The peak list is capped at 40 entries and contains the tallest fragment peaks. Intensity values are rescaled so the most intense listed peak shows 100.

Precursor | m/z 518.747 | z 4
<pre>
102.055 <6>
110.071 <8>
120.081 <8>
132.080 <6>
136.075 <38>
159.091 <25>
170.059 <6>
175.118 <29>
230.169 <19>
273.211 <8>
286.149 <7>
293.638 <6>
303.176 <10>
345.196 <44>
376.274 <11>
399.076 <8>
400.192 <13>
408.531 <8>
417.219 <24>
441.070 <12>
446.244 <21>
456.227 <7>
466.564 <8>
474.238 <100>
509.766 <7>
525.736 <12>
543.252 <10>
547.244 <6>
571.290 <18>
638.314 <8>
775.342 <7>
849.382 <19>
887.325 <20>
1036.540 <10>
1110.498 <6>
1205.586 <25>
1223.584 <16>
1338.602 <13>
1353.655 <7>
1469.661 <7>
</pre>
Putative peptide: [+229.1629]-DEPYDILAIGDWNQR plus a potassium ion in place of a proton (+37.956 Da), site not determined
Conf.: highly likely
Next best: nothing close
Protein match: Intraflagellar transport protein 122 homolog (NEMVEDRAFT_v1g244089, A7SB90)
Neutral mass: 2070.959 Da
Assignments: 102.055 imm(E), 136.075 imm(Y), 159.091 imm(W), 175.118 y1, 230.169 whole tag, 286.149 y2-NH3, 293.638 y4-NH3++, 303.176 y2, 345.196 b1, 400.192 y3-NH3, 417.219 y3, 446.244 a2, 456.227 b2-H2O, 474.238 b2, 547.244 y9-NH3++, 571.290 b3, 849.382 b5, 1110.498 y9, 1205.586 y10-H2O, 1223.584 y10, 1338.602 y11, 1469.661 b11

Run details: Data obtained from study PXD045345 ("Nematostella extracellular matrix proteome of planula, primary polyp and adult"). Sample from Nematostella vectensis. Experimental condition: material: decellularized mesoglea (extracellular matrix). Digestion: trypsin. Analysis was carried out on Q Exactive.